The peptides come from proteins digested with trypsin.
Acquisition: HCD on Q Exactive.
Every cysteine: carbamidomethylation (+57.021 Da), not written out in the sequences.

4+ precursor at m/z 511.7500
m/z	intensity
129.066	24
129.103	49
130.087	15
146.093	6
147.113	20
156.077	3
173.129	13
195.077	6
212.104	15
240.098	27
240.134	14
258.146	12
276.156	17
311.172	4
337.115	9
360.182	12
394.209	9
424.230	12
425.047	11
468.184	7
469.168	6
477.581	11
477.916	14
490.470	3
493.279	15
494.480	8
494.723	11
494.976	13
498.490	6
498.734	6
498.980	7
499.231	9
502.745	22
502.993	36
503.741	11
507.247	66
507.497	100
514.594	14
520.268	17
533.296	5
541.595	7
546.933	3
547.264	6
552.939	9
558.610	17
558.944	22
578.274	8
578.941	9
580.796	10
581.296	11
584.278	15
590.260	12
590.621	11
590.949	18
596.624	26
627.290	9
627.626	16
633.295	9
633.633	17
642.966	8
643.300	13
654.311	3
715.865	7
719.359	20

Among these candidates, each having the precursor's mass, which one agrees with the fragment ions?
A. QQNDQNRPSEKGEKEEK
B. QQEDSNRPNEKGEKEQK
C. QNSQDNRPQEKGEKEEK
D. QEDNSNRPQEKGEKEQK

A, peptide QQNDQNRPSEKGEKEEK. Counting the matched b and y ions gives 14 for A, 3 for B, 8 for C and 2 for D.

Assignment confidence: very high
Peak assignments: 129.10 is y1-H2O; 130.09 is y1-NH3; 147.11 is y1; 240.10 is b2-NH3; 258.15 is y2-H2O; 276.16 is y2; 360.18 is y6 2+; 424.23 is y7 2+; 468.18 is b4-H2O; 469.17 is b4-NH3; 477.58 is y12 3+; 477.92 is y12 3+ M+1; 507.25 is parent-H2O 4+; 507.50 is parent-NH3 4+; 520.27 is y13 3+; 533.30 is y4; 547.26 is b14 3+; 558.61 is y14 3+; 558.94 is y14 3+ M+1; 580.80 is y10 2+; 581.30 is y10 2+ M+1; 590.26 is b10-H2O 2+; 596.62 is y15 3+; 633.30 is b16 3+; 633.63 is b16 3+ M+1; 654.31 is b11-H2O 2+; 715.87 is y12 2+; 719.36 is y6